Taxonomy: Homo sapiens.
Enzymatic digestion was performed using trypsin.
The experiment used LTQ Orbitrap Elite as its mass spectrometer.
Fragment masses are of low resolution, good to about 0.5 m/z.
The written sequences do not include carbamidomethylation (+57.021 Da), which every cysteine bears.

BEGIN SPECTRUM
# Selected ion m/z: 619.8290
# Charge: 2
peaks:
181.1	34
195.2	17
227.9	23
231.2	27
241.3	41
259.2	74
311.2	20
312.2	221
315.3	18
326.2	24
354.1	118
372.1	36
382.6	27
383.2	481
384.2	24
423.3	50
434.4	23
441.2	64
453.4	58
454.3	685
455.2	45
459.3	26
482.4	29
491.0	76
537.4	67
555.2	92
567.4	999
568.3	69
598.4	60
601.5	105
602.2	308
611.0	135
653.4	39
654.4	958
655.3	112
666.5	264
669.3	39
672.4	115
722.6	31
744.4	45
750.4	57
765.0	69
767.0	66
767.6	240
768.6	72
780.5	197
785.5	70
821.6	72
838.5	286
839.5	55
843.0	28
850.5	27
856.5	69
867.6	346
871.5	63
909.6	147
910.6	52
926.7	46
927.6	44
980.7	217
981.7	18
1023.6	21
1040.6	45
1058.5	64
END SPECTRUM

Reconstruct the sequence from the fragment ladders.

Precursor m/z 619.8290 at 2+ works out to 1237.643 Da neutral mass.

y ions: C-terminus first, starting mass water plus a proton (19.018):
y? 181.1: +162.1 = a gap, left open
y? 312.2: +131.1 = M
y? 383.2: +71.0 = A
y? 454.3: +71.1 = A
y? 567.4: +113.1 = L/I
y? 666.5: +99.1 = V
y? 780.5: +114.0 = N
y? 867.6: +87.1 = S
y? 980.7: +113.1 = L/I
What remains between the final y ion and the whole peptide (MH+)? 258.0 = possibly E + E

b ladder, starting at 1.007 for a proton, read from the N-terminus:
b2 259.2: +258.2 = possibly E + E
b3 372.1: +112.9 = L/I
b4 459.3: +87.2 = S
b6 672.4: +213.1 = a gap that fits G + R, or N + V (order open)
b7 785.5: +113.1 = L/I
b8 856.5: +71.0 = A
b10 1058.5: +202.0 = a gap that fits A + M, or D + S, or T + T (order open)
From the last b ion to the whole peptide (MH+, less water): 162.1 = a gap, left open

From these steps alone: {258.2}LSNVLAAM{162.1}. L is written for L/I.

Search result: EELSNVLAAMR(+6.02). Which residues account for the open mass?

EE weighs 258.085, for the gap of 258.2.
R(+6.02) weighs 162.121, for the gap of 162.1.
Total: 1237.643 Da calculated, 1237.643 Da from the precursor.

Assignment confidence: very strong
Peak assignments: 181.1: y1, 231.2: a2, 241.3: b2-H2O, 259.2: b2, 312.2: y2, 354.1: b3-H2O, 372.1: b3, 383.2: y3, 384.2: y3 13C, 434.4: y8++, 441.2: b4-H2O, 454.3: y4, 455.2: y4 13C, 459.3: b4, 555.2: b5-H2O or y10++, 567.4: y5, 568.3: y5 13C, 611.0: p-H2O++, 654.4: b6-H2O, 666.5: y6, 672.4: b6, 767.6: b7-H2O, 780.5: y7, 785.5: b7, 838.5: b8-H2O, 850.5: y8-NH3, 856.5: b8, 867.6: y8, 909.6: b9-H2O, 980.7: y9, 981.7: y9 13C, 1040.6: b10-H2O, 1058.5: b10